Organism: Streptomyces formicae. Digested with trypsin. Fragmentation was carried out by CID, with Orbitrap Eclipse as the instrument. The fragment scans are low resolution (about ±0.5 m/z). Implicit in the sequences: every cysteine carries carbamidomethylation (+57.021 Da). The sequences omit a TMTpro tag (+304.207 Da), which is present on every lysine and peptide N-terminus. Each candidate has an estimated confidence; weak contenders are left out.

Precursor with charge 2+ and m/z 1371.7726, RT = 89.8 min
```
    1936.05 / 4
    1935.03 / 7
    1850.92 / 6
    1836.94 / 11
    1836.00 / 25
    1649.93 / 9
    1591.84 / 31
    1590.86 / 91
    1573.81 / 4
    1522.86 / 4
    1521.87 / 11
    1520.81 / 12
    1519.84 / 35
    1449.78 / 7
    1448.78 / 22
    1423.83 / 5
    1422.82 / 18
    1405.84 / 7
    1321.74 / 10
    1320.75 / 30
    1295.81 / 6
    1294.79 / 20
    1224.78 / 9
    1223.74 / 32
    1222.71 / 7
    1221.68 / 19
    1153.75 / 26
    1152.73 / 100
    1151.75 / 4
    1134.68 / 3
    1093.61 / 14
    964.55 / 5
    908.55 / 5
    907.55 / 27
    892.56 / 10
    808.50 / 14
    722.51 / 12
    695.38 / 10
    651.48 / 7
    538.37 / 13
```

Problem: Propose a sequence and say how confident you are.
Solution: DFQLVGEQVQAAPYGIAISK, firm

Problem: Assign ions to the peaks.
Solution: 1152.73 is y8; 1590.86 is b12; 1519.84 is b11; 1223.74 is y9; 1591.84 is b12 isotope; 1320.75 is b9; 907.55 is b5; 1153.75 is y8 isotope; 1836.00 is y15; 1448.78 is b10; 1294.79 is y10; 1221.68 is b8; 1422.82 is y11; 808.50 is b4; 1093.61 is b7; 538.37 is y2; 722.51 is y4; 1520.81 is b11 isotope; 1836.94 is y15 isotope; 1521.87 is y12; 1321.74 is b9 isotope; 892.56 is y6; 695.38 is b3; 1224.78 is y9 isotope; 1649.93 is y13; 651.48 is y3; 1449.78 is b10 isotope; 1935.03 is y16; 1405.84 is y11-NH3; 1222.71 is b8 isotope; 1295.81 is y10 isotope; 1850.92 is b14; 1423.83 is y11 isotope; 908.55 is b5 isotope; 964.55 is b6; 1522.86 is y12 isotope; 1936.05 is y16 isotope; 1573.81 is b12-NH3; 1134.68 is y8-H2O